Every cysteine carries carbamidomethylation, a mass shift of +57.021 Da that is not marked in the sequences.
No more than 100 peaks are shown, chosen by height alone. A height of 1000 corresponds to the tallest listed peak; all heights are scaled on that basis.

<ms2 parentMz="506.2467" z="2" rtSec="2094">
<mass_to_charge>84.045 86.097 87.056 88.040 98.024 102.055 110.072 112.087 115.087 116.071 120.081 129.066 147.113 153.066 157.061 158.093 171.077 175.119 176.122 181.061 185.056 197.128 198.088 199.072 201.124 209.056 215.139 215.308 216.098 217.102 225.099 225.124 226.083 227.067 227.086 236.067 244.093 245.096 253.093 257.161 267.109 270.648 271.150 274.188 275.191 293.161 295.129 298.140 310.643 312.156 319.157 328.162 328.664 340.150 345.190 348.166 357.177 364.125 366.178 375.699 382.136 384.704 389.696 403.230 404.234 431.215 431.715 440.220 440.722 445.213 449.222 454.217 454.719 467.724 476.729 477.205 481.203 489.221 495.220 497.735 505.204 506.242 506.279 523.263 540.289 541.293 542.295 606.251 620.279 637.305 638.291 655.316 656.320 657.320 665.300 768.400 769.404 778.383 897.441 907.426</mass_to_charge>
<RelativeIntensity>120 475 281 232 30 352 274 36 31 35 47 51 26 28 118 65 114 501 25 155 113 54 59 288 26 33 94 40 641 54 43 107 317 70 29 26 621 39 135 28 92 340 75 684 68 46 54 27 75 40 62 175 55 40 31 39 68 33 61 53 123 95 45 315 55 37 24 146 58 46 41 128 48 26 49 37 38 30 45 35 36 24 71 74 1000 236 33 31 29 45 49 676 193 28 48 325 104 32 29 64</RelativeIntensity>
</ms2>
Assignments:
175.12 → y1 +R
274.19 → y2 +V
403.23 → y3 +E
540.29 → y4 +H
270.65 → y4²⁺
655.32 → y5 +D
328.16 → y5²⁺
768.40 → y6 +I
384.70 → y6²⁺
897.44 → y7 +E
449.22 → y7²⁺
244.09 → b2 +NE
357.18 → b3 +I
158.09 → y1-NH3
257.16 → y2-NH3
523.26 → y4-NH3
637.31 → y5-H2O
638.29 → y5-NH3
319.16 → y5-H2O²⁺
375.70 → y6-H2O²⁺
440.22 → y7-H2O²⁺
226.08 → b2-H2O
227.07 → b2-NH3
340.15 → b3-NH3
87.06 → a1
216.10 → a2
497.74 → p-NH3²⁺
225.10 → internal DH-CO
253.09 → internal DH
267.11 → internal HE
364.13 → internal DHE-H2O
366.18 → internal IDH
382.14 → internal DHE
481.20 → internal DHEV
495.22 → internal EIDH
84.05 → imm. E-H2O
86.10 → imm. L/I
88.04 → imm. D
102.06 → imm. E
110.07 → imm. H
112.09 → imm. R-NH3
176.12 → y1+i
217.10 → a2+i
227.09 → b2-H2O+i
245.10 → b2+i
271.15 → y4²⁺+i
275.19 → y2+i
328.66 → y5²⁺+i
404.23 → y3+i
440.72 → y7-H2O²⁺+i
541.29 → y4+i
542.30 → y4+2i
656.32 → y5+i
657.32 → y5+2i
769.40 → y6+i
Candidate: NEIDHEVR (confident, 99%)
Elemental formula: C41H66N14O16 | Precursor mass error: +0.7 ppm | Share of listed intensity explained: 79% | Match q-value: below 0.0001 | Organism: Staphylococcus aureus | Measured neutral mass: 1010.479 Da | Stretches of unproven order: none

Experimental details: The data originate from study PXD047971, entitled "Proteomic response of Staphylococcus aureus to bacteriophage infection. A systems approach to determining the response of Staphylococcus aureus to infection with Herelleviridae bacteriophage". The sample material stems from Staphylococcus aureus. Conditions of this sample: strain: SA191REV (sequence type 239); material: cells; medium: LB. The digestion used trypsin. MS used: Q Exactive HF.